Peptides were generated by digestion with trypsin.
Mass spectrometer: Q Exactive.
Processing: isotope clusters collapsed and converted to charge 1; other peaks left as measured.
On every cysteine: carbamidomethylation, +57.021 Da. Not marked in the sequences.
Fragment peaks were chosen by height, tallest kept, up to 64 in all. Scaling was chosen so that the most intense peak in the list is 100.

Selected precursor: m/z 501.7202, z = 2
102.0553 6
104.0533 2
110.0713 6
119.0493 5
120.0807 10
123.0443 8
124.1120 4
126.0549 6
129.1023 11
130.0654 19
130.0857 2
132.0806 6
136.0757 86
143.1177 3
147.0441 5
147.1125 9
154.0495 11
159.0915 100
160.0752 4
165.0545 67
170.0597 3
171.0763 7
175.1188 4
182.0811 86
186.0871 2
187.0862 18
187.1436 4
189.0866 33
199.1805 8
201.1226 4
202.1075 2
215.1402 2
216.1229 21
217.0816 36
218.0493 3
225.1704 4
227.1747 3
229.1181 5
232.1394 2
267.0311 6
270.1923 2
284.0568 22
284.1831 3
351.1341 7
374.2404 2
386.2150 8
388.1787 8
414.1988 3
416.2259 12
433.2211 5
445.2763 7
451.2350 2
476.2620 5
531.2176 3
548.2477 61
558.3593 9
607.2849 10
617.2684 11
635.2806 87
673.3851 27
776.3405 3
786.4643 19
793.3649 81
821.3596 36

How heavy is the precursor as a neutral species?
The m/z less the proton mass (1.00728), all multiplied by 2, is 1001.426 Da.

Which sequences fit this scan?
#1 RIM[Dioxidation]DSWY (prob. 90%)

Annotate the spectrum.
104.05 -> immonium M; 136.08 -> immonium Y; 159.09 -> immonium W; 182.08 -> y1; 270.19 -> b2; 433.22 -> b3; 531.22 -> b4-NH3; 548.25 -> b4; 607.28 -> a5; 617.27 -> b5-H2O; 635.28 -> b5; 793.36 -> a6; 821.36 -> b6

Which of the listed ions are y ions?
y1.

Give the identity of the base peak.
The peak at m/z 159.0915 comes from immonium W, that is, the immonium ion of tryptophan.

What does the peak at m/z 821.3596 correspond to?
The m/z 821.3596 peak is b6, meaning the first 6 residues (RIMDSW), charge 1+.

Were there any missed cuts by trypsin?
1, namely after R1.